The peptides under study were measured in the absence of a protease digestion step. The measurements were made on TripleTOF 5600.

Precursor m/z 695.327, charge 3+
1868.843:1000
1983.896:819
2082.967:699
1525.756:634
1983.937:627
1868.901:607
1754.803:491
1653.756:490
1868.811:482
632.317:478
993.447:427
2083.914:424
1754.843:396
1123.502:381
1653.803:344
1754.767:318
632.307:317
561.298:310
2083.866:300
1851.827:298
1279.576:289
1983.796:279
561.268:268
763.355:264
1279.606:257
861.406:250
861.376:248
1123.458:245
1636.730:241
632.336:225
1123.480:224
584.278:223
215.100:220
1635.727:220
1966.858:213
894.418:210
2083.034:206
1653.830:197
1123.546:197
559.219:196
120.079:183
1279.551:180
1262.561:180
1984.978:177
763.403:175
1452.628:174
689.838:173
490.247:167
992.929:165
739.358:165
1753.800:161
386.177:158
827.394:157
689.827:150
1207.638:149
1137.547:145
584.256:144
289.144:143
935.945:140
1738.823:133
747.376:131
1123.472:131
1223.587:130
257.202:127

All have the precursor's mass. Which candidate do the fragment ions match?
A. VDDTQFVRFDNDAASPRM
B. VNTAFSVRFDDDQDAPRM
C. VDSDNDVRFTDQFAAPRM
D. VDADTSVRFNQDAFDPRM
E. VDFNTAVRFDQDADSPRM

A, which is VDDTQFVRFDNDAASPRM.

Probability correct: 99%
Explained peaks: 1525.756 y13; 632.317 y6; 2083.914 p; 1754.843 y15; 1653.803 y14; 1851.827 y16-H2O; 1279.576 y11; 561.268 y5; 763.355 y13(2+); 861.376 y8; 1636.730 y14-NH3; 1123.480 y10; 215.100 b2; 1635.727 y14-H2O; 1966.858 y17-H2O; 559.219 b5; 120.079 immonium F; 1262.561 y11-NH3; 1452.628 b12; 490.247 y4; 992.929 y17(2+); 386.177 y3-NH3; 827.394 y14(2+); 689.827 y12(2+); 289.144 y2-NH3; 1223.587 b10